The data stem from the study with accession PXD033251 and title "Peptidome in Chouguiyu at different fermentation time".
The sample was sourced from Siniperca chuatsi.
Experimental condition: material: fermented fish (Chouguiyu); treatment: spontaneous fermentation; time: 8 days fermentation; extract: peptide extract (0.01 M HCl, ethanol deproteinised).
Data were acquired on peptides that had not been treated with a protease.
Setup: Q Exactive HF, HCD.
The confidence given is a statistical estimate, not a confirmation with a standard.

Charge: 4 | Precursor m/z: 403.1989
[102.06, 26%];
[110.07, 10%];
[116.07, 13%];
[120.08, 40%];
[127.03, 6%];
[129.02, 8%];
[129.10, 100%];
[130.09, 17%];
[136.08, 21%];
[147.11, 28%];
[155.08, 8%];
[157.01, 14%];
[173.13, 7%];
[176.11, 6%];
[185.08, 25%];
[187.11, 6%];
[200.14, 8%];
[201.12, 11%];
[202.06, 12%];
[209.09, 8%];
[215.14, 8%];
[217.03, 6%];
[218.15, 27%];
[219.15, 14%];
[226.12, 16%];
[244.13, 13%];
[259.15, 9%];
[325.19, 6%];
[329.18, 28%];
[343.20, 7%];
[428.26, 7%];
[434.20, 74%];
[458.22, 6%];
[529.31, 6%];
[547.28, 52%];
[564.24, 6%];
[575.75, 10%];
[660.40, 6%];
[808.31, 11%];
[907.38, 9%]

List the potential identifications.
1. DKVDEERYDLEAK - near certain

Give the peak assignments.
- 102.06: Imm-E
- 129.10: y1-H2O
- 130.09: y1-NH3
- 136.08: Imm-Y
- 147.11: y1
- 200.14: y2-H2O
- 201.12: y2-NH3
- 218.15: y2
- 226.12: b2-H2O
- 244.13: b2
- 325.19: b3-H2O
- 329.18: y3-H2O
- 343.20: b3
- 458.22: b4
- 564.24: int(ERYD)
- 575.75: b9 2+

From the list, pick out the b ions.
b2, b3, b4 and b9.

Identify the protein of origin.
Troponin I (B9VJM2), residues 69 to 81.

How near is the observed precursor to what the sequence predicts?
Using the theoretical m/z of 403.1981, one obtains an error of +2.1 ppm.

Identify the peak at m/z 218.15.
It is y2 at m/z 218.15: the last 2 residues (AK), charge 1+.